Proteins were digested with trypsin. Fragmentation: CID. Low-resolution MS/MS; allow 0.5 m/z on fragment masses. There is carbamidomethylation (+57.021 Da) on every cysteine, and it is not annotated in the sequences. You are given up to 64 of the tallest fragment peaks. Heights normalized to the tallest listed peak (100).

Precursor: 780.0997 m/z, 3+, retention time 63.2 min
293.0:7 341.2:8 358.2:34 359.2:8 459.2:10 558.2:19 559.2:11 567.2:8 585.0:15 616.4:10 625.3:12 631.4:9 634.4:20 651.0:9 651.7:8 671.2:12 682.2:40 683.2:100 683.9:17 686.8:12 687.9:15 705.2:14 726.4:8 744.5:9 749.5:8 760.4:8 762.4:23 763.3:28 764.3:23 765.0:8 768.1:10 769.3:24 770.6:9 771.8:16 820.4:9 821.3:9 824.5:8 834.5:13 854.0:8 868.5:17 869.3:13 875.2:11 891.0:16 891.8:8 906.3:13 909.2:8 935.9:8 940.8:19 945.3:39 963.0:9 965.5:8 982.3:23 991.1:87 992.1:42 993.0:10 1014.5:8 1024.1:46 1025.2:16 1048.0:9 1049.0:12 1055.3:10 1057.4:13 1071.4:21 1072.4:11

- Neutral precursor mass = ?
  First m/z − 1.00728, then × 3: 2337.277 Da.

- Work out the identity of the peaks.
  293.0 b6++ | 358.2 y3 | 359.2 y3 M+1 | 459.2 y4 | 558.2 y5 | 567.2 b6-H2O | 585.0 b11++ or b6 | 634.4 b12++ | 671.2 y6 | 682.2 b7-H2O | 834.5 b16++ | 891.0 b17++ | 906.3 y17++ | 909.2 b9-H2O | 940.8 b18++ | 991.1 b19++ | 1014.5 y9 | 1048.0 b20++ | 1055.3 b10 | 1071.4 y10 | 1072.4 y10 M+1

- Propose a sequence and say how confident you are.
  LTAEIGDKVQIVGDDLLVTNPK
P(correct): 99%
Alternative assignments: none in contention

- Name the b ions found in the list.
  b6, b10, b12, b16, b17, b18, b19 and b20.